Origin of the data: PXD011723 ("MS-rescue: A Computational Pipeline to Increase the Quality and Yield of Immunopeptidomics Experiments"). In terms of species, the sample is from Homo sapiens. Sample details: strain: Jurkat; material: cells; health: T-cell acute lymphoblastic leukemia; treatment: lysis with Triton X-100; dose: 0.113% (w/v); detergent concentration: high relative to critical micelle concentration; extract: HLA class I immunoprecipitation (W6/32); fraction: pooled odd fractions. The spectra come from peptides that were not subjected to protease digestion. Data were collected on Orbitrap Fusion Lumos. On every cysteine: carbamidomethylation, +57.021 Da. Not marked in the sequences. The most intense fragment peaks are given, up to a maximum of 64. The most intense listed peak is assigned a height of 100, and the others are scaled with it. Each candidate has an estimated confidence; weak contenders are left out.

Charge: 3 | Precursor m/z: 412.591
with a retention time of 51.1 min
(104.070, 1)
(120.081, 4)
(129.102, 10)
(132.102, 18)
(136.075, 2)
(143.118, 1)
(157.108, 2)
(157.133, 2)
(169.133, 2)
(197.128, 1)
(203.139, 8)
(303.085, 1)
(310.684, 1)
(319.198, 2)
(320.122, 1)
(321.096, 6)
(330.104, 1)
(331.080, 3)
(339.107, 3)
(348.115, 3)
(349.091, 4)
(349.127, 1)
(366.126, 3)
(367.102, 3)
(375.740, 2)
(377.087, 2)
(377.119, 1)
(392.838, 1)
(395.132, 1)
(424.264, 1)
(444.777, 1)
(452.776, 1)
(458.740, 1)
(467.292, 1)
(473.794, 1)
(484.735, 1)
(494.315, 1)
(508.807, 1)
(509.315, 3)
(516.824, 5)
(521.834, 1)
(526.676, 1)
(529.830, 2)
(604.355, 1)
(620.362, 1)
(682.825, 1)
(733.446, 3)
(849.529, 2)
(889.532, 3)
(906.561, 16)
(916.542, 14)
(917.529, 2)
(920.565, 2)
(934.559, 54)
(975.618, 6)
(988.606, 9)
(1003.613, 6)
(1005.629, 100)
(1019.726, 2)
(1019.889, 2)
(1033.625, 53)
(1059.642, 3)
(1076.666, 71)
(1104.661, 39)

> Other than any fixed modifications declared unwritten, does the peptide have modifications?
Nope.

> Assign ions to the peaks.
a9 1005.629, a10 1076.666, b8 934.559, b9 1033.625, b10 1104.661, y1 132.102, a8 906.561, b8-18 916.542, y2 203.139, b6-17 733.446, b8-17 917.529, b5(2+) 319.198, b6(2+) 375.740, internal PV-28 169.133, b5-17 620.362, b9-17(2+) 508.807, b5-17(2+) 310.684, b7(2+) 424.264, internal PV 197.128

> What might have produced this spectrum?
RPVQRLPSVAL, firm, 99%